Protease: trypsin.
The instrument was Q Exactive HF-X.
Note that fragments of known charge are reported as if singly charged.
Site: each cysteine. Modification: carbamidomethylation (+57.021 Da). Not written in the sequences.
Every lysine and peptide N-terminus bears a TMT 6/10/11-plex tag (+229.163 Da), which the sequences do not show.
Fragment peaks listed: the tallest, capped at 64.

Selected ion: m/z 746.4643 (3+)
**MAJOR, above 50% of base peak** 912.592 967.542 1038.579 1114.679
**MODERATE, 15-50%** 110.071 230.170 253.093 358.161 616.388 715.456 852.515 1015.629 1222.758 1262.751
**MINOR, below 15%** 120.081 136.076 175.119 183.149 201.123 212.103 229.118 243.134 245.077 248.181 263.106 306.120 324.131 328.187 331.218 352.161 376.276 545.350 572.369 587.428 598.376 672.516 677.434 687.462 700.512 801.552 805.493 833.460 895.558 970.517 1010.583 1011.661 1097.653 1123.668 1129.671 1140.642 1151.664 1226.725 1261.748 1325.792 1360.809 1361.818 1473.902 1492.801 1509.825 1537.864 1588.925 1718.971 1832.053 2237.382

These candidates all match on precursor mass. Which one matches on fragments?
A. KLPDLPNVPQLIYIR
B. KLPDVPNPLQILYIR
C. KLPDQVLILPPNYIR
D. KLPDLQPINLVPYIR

Answer B: KLPDVPNPLQILYIR.

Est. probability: 0.99
What each peak is:
175.119,y1
677.434,y5
805.493,y6
1015.629,y8
1129.671,y9
1226.725,y10
1325.792,y11
1537.864,y13
587.428,b1
700.512,b2
912.592,b4
1011.661,b5
1222.758,b7
895.558,b4-NH3
672.516,a2
2237.382,precursor
136.076,immonium Y
230.170,intact tag